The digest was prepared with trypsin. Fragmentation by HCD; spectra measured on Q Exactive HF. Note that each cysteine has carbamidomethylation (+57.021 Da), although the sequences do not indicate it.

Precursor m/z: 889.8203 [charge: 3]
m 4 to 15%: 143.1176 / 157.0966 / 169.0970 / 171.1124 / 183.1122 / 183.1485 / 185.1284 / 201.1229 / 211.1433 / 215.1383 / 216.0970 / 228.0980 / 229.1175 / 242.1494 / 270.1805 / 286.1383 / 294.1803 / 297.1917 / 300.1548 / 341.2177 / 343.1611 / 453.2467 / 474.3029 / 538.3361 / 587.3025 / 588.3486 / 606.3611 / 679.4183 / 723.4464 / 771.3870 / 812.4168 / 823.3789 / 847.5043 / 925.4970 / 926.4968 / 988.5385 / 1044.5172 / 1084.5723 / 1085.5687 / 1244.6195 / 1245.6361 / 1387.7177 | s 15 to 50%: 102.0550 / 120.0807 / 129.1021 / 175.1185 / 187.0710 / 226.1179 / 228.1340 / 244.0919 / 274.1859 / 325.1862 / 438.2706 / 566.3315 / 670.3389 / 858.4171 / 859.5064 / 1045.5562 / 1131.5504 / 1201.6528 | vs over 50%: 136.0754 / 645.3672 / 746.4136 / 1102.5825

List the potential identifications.
1. AGIPAGVLSVVTGSAGEVGGELTGNSLVR | 0.90

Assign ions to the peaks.
1102.5825 y11, 746.4136 y7, 645.3672 y6, 175.1185 y1, 1045.5562 y10, 859.5064 y8, 325.1862 int PAGV, 566.3315 b7, 129.1021 int GV-CO, 1201.6528 y12, 187.0710 int GE, 438.2706 int PAGVL, 226.1179 int PAG, 228.1340 int AGV, 102.0550 imm(E), 244.0919 int GGE, 274.1859 y2, 201.1229 int LS, 183.1485 int IP-CO, 242.1494 b3, 343.1611 int GEVG, 229.1175 int EV, 171.1124 int GI, 988.5385 y9, 588.3486 y5, 211.1433 int IP, 1387.7177 y14, 679.4183 b8, 143.1176 int GI-CO, 286.1383 int GEV, 157.0966 int GV, 474.3029 y4, 183.1122 int LS-H2O, 169.0970 int PA, 538.3361 a7, 847.5043 b10-H2O, 216.0970 int GSA, 300.1548 int GEL, 270.1805 int GVL, 341.2177 int AGVL, 1085.5687 y11-H2O iso1, 215.1383 int LT, 1084.5723 y11-H2O